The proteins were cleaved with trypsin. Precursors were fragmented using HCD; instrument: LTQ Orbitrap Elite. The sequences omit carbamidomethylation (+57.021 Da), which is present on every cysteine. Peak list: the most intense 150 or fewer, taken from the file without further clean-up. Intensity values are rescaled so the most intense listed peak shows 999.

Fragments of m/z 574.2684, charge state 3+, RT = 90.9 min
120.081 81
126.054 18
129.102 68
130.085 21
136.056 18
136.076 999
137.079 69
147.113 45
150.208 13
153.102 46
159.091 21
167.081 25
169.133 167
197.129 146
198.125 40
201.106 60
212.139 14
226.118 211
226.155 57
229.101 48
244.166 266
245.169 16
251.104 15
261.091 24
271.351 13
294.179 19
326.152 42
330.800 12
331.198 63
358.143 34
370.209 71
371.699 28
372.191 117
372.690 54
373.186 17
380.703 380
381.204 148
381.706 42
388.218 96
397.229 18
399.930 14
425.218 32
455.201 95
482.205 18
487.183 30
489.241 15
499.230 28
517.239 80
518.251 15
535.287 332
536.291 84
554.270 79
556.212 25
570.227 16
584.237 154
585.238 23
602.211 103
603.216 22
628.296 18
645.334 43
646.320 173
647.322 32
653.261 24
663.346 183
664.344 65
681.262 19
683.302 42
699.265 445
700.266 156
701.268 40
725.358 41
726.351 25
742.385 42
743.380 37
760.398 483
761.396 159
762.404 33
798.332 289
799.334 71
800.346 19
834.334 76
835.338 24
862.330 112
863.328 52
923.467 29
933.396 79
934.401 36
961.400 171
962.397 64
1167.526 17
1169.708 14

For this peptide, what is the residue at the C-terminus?
It is lysine (K).

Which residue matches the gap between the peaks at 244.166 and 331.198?
Spacing 87.032 -> serine (S), residue mass 87.032.

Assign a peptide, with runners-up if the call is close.
VPPMEEDYPQFGSPK [0.99]

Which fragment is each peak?
| m/z | ion |
|---|---|
| 136.076 | Imm-Y |
| 760.398 | y7 |
| 699.265 | PPMEED internal |
| 380.703 | y7++ |
| 535.287 | y5 |
| 798.332 | b7 |
| 244.166 | y2 |
| 226.118 | PQ internal |
| 663.346 | y6 |
| 646.320 | y6-NH3 |
| 961.400 | b8 |
| 169.133 | a2 |
| 761.396 | y7 isotope |
| 700.266 | PPMEED internal isotope |
| 584.237 | PPMEE internal |
| 381.204 | y7++ isotope |
| 197.129 | b2 |
| 372.191 | y7-NH3++ |
| 602.211 | PMEED internal |
| 388.218 | y4 |
| 536.291 | y5 isotope |
| 120.081 | Imm-F |
| 517.239 | PQFGS internal |
| 554.270 | b5 |
| 933.396 | a8 |
| 799.334 | b7 isotope |
| 370.209 | y4-H2O |
| 137.079 | Imm-Y isotope |
| 129.102 | y1-H2O |
| 664.344 | y6 isotope |
| 962.397 | b8 isotope |
| 331.198 | y3 |
| 201.106 | PM-CO internal |
| 226.155 | y2-H2O |
| 372.690 | y7-NH3++ isotope |
| 229.101 | PM internal |
| 147.113 | y1 |
| 645.334 | y6-H2O |
| 742.385 | y7-H2O |
| 381.706 | y7++ 2nd isotope |
| 683.302 | b6 |
| 326.152 | PPM internal |
| 198.125 | PQ-CO internal |
| 701.268 | PPMEED internal 2nd isotope |
| 934.401 | a8 isotope |
| 358.143 | PME internal |
| 762.404 | y7 2nd isotope |
| 647.322 | y6-NH3 isotope |
| 425.218 | b4 |
| 487.183 | PMEE internal |
| 923.467 | y8 |
| 371.699 | y7-H2O++ |
| 261.091 | ME internal |
| 585.238 | PPMEE internal isotope |
| 603.216 | PMEED internal isotope |
| 130.085 | y1-NH3 |
| 294.179 | b3 |
| 397.229 | a4 |
| 1167.526 | y10 |
| 373.186 | PQF internal |
| 245.169 | y2 isotope |

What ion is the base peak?
The peak at m/z 136.076 belongs to Imm-Y, i.e. the immonium ion of tyrosine.